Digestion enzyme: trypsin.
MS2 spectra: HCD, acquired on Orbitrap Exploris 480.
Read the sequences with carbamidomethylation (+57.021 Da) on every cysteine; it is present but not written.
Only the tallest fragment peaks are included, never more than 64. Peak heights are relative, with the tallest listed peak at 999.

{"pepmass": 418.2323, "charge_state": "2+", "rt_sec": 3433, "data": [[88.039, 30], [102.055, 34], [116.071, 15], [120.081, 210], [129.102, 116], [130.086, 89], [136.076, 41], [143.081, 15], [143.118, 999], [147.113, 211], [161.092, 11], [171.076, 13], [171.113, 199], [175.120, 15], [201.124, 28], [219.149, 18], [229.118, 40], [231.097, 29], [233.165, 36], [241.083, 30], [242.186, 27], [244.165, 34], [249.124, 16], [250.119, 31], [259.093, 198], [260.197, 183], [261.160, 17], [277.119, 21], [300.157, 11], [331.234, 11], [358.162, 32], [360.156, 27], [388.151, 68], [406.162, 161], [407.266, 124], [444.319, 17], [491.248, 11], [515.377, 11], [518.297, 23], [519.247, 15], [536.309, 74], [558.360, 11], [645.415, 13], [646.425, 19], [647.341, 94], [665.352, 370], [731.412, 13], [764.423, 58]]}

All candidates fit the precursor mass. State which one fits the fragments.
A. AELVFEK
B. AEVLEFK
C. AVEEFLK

Best fit: C

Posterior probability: 99%
Identified fragments:
  102.06 imm. E
  120.08 imm. F
  129.10 y1-H2O
  130.09 y1-NH3
  143.12 a2
  147.11 y1
  171.11 b2
  201.12 internal-VE-CO
  229.12 internal-VE
  231.10 internal-EE-CO
  233.17 internal-FL-CO
  241.08 internal-EE-H2O
  242.19 y2-H2O
  249.12 internal-EF-CO
  259.09 internal-EE
  260.20 y2
  261.16 internal-FL
  277.12 internal-EF
  300.16 b3
  358.16 internal-VEE
  388.15 internal-EEF-H2O
  406.16 internal-EEF
  407.27 y3
  518.30 y4-H2O
  519.25 internal-EEFL
  536.31 y4
  647.34 y5-H2O
  665.35 y5
  764.42 y6